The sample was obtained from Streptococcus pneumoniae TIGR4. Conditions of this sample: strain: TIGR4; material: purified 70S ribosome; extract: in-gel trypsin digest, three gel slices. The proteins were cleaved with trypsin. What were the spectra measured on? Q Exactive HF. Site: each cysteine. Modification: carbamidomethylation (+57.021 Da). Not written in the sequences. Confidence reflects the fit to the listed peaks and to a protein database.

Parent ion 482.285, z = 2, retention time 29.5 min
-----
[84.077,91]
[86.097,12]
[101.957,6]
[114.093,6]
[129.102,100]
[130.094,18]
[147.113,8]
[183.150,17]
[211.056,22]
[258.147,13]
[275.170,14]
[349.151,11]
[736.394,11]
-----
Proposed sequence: KVFSNIQK
P(correct): 0.90
Monoisotopic mass: 962.5549 Da; Explained intensity: 48%; Cleavages seen: 3 of 7; Taxon: Streptococcus pneumoniae
Fragment ions:
86.097	Imm-L/I
129.102	y1-18
147.113	y1
258.147	y2-17
275.170	y2
736.394	y6